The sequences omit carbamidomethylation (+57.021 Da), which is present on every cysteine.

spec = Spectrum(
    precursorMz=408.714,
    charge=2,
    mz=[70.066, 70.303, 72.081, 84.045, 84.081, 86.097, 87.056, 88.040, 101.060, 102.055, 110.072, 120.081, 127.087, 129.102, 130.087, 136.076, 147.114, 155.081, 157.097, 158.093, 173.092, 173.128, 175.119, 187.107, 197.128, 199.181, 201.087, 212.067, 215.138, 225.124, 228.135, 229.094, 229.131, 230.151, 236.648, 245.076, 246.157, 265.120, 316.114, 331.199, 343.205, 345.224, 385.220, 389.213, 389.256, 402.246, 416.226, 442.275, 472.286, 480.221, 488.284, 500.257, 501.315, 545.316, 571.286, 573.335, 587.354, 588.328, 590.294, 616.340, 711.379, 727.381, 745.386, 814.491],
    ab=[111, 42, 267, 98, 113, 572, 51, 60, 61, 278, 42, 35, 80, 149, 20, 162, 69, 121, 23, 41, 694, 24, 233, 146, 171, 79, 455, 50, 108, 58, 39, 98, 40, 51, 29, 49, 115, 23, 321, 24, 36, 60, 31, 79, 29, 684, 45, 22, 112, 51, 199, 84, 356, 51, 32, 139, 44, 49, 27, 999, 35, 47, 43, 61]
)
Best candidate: AEDVGVAR (99%)
Backbone bonds with an ion: 7 of 7; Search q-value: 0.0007; From protein: Selenide, water dikinase (selD, Q9I383); Residues: 195-202; Protein's organism: Pseudomonas aeruginosa; Observed mass: 815.413 Da
What each peak is:
mz,ion
616.340,y6
173.092,a2
402.246,y4
201.087,b2
501.315,y5
316.114,b3
102.055,imm(E)
72.081,imm(V)
175.119,y1
129.102,VG-CO internal
246.157,y2
84.045,imm(E-H2O)
88.040,imm(D)
345.224,y3
245.076,ED internal
745.386,y7
158.093,y1-NH3
229.131,y2-NH3
228.135,GVA internal
385.220,y4-NH3
157.097,VG internal

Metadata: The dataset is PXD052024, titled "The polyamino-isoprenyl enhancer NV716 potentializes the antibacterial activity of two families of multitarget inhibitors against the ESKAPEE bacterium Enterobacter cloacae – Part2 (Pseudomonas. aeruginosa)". The analysed material came from Pseudomonas aeruginosa BWHPSA046. Sample details: strain: PAO1; material: total cell lysate; extract: streptavidin enrichment of desthiobiotin-clicked proteins. Proteins were digested with trypsin. The mass spectrometer was Q Exactive Plus. Charge deconvolution was applied to those fragments whose charge was readable.